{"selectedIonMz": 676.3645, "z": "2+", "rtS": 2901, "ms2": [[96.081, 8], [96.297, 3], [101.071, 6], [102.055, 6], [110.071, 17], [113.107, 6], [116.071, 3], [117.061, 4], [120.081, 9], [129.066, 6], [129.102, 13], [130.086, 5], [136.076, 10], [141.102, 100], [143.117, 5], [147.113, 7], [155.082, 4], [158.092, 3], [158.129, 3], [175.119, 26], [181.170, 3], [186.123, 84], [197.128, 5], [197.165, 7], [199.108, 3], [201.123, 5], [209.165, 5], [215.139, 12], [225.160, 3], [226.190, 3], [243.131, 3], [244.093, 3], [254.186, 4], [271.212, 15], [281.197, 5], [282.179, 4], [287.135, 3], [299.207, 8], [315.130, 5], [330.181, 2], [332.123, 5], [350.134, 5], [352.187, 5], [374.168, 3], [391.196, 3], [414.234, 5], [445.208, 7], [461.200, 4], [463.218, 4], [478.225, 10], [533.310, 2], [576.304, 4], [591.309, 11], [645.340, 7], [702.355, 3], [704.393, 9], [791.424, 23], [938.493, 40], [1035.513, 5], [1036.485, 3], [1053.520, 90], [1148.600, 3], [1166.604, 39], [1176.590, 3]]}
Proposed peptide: (cam)-KIDFSLISSER
Posterior probability: 75%
Close rivals: K(cam)IDFSLISSER (confidence 10%)
The site of the modification is ambiguous.
Protein: Ribonuclease R (rnr, P21499)
Location: 719-729
Protein's organism: Escherichia coli
Neutral mass: 1350.714 Da
Fragment ions (top candidate): 102.055 = imm. E | 120.081 = imm. F | 158.092 = y1-NH3+ | 158.129 = a1+ | 175.119 = y1+ | 186.123 = b1+ | 201.123 = int(SL) | 271.212 = a2+ | 281.197 = b2-H2O+ | 282.179 = b2-NH3+ | 287.135 = y2-NH3+ | 299.207 = b2+ | 332.123 = int(DFS-H2O) | 350.134 = int(DFS) | 374.168 = y3-NH3+ | 391.196 = y3+ | 414.234 = b3+ | 461.200 = y4-NH3+ | 463.218 = int(IDFS) | 478.225 = y4+ | 591.309 = y5+ | 704.393 = y6+ | 791.424 = y7+ | 938.493 = y8+ | 1035.513 = y9-H2O+ | 1036.485 = y9-NH3+ | 1053.520 = y9+ | 1148.600 = y10-H2O+ | 1166.604 = y10+

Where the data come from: The origin of the sample is Escherichia coli. The protease here was trypsin. The peptide ions were fragmented by HCD; the mass spectrometer was Q Exactive.